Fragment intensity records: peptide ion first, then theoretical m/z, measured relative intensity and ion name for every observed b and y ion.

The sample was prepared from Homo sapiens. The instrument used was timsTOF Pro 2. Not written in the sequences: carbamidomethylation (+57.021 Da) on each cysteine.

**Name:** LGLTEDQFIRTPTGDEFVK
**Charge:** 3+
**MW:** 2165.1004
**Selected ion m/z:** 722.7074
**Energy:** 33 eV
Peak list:
246.181;39 <y2>
284.197;29 <b3>
385.245;41 <b4>
514.287;26 <b5>
522.292;36 <y4>
575.299;72 <y10^2>
587.317;31 <b10^2>
629.314;20 <b6>
631.841;50 <y11^2>
637.841;38 <b11^2>
705.375;43 <y12^2>
757.373;33 <b7>
769.404;9 <y13^2>
795.388;33 <y7>
822.915;29 <b15^2>
826.918;47 <y14^2>
891.439;67 <y15^2>
892.441;31 <y8>
941.963;70 <y16^2>
993.489;21 <y9>
998.505;37 <y17^2>
1010.505;47 <b18^2>
1017.525;31 <b9>
1027.016;100 <y18^2>
1149.590;16 <y10>
1409.742;27 <y12>
END

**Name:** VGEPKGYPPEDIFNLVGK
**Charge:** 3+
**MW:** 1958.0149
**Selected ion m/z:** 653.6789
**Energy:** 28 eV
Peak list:
286.140;38 <b3>
366.190;51 <b7^2>
395.745;22 <y7^2>
414.716;100 <b8^2>
416.287;27 <y4>
463.243;4 <b9^2>
527.764;48 <b10^2>
530.330;16 <y5>
566.306;54 <y10^2>
568.309;23 <b6>
585.277;70 <b11^2>
614.832;72 <y11^2>
641.819;40 <b12^2>
677.398;21 <y6>
731.372;64 <b7>
772.375;42 <b14^2>
790.482;16 <y7>
828.425;27 <b8>
828.917;36 <b15^2>
837.448;33 <y15^2>
878.451;28 <b16^2>
905.509;42 <y8>
930.481;51 <y17^2>
1034.552;31 <y9>
1054.520;17 <b10>
1131.604;52 <y10>
1169.547;16 <b11>
1228.657;32 <y11>
END

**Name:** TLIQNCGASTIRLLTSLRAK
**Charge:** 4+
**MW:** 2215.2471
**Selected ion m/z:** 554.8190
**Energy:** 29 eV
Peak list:
215.139;33 <b2>
394.753;35 <y7^2>
456.282;16 <b4>
529.346;20 <y9^2>
570.325;25 <b5>
574.367;39 <y5>
585.888;32 <y10^2>
636.411;42 <y11^2>
658.343;5 <b12^2>
675.415;35 <y6>
679.928;100 <y12^2>
715.446;38 <y13^2>
730.355;15 <b6>
743.957;58 <y14^2>
787.377;18 <b7>
788.499;28 <y7>
823.972;26 <y15^2>
880.994;53 <y16^2>
901.583;16 <y8>
945.023;24 <y17^2>
END

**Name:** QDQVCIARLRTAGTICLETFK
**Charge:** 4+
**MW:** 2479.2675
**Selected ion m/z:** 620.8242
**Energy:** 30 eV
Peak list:
244.093;46 <b2>
294.181;49 <y2>
395.229;28 <y3>
399.197;52 <y6^2>
471.220;37 <b4>
506.263;59 <y8^2>
524.271;78 <y4>
620.816;58 <y11^2>
620.833;62 <b10^2>
637.356;100 <y5>
671.356;67 <b11^2>
735.386;44 <b13^2>
785.910;60 <b14^2>
797.386;72 <y6>
815.372;32 <b7>
842.452;36 <b15^2>
922.467;71 <b16^2>
1043.530;51 <b18^2>
1068.539;22 <y9>
END